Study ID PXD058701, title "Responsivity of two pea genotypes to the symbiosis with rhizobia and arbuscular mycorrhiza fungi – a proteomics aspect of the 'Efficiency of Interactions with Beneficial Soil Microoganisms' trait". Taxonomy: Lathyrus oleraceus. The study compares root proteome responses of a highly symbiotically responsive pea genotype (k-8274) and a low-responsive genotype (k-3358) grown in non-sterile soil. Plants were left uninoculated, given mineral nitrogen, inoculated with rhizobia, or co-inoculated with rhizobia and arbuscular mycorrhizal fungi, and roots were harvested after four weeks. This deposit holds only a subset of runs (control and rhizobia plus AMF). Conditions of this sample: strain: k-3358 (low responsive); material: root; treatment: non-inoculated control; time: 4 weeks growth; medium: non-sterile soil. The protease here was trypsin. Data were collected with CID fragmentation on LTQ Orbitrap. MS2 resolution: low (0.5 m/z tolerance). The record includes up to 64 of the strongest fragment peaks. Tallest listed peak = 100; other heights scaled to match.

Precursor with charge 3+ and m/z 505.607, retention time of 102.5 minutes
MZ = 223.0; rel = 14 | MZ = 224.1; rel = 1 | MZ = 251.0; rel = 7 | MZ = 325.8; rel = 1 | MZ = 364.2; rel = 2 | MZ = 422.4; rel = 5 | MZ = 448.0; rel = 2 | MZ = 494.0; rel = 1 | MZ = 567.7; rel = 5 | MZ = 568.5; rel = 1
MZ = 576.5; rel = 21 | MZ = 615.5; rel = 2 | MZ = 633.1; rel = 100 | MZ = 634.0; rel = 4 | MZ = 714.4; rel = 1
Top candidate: SYLQEMLTFVKR - 0.90
Share of listed intensity explained: 88%; Bond coverage: 2 of 11; Observed mass: 1513.799 Da; Residues the ladder does not order: S1-Y2, Q4-R12
Interpreted peaks:
y10(2+)	633.1
y9(2+)	576.5
a2	223.0
b2	251.0
y10(3+)	422.4